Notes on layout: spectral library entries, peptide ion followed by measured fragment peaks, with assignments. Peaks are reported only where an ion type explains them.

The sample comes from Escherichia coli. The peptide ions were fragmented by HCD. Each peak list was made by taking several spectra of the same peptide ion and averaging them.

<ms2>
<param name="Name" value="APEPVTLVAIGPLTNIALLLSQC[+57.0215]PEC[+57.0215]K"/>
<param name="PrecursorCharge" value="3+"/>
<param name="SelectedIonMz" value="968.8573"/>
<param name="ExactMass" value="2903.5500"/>
<mzs>127.0868 129.1026 141.1027 147.1131 155.0818 169.0975 169.1340 183.1497 197.1290 199.1813 200.1398 211.1445 227.1762 228.1347 280.1664 294.1816 298.1409 298.1771 299.1732 307.1437 312.1930 369.2144 411.2611 423.2243 426.2355 494.2624 510.3298 533.2391 581.3669 595.3102 680.4008 693.2692 708.3936 804.3096 807.4614 878.5001 908.3622 991.5835 1021.4449 1048.6069 1134.5394 1247.6241</mzs>
<intensities>8 13 11 17 20 14 10 21 10 13 10 15 12 11 10 22 17 11 9 52 9 12 12 18 10 12 13 100 18 9 13 38 19 12 36 39 42 34 27 37 15 11</intensities>
<ann>"int. GP-CO" "y1-H2O+" "a2+" "y1+" "int. GP" "b2+" "int. PV-CO" "int. PL-CO" "int. PV" "int. LL-CO" "int. NI-CO" "int. PL" "int. LL" "int. NI" "int. PVT-H2O" "int. PLT-H2O" "b3+" "int. PVT" "int. NIA" "y2+" "int. PLT" "int. GPLT" "int. PVTL" "int. PEPV" "int. PLTN" "b5+" "int. PVTLV" "y4+" "int. PVTLVA" "b6+" "a7+" "y5+" "b7+" "y6-NH3+" "b8+" "b9+" "y7+" "b10+" "y8+" "b11+" "y9+" "y10+"</ann>
</ms2>
P(correct): 0.98

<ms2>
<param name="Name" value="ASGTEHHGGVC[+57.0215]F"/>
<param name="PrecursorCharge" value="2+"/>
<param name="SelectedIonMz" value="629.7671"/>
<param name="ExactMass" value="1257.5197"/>
<mzs>102.0552 110.0716 120.0810 131.0816 133.0431 141.0657 159.0765 166.0862 195.0876 198.0872 260.1062 275.1249 308.1062 326.1167 351.1774 417.6777 467.2120 538.2244 547.2271 555.2516 583.2474 676.2846 692.3102 720.3051 777.3241 813.3474 816.3391 834.3480 905.4219 915.4065 933.4175 1100.4552</mzs>
<intensities>10 56 47 33 92 9 29 32 7 12 8 12 35 100 6 19 19 4 11 8 14 20 9 18 7 12 6 36 30 9 51 10</intensities>
<ann>"E immonium" "H immonium" "F immonium" "a2+" "C(cam) immonium" "b2-H2O+" "b2+" "y1+" "int. HG" "b3-H2O+" "int. VC[+57.0215]" "int. HH" "y2-H2O+" "y2+" "int. HGGV" "b9++" "b10++" "b11-H2O++" "b11++" "a6+" "b6+" "y6+" "a7+" "b7+" "b8+" "y7+" "b9-H2O+" "b9+" "a10+" "b10-H2O+" "b10+" "y10+"</ann>
</ms2>
P(correct): 0.99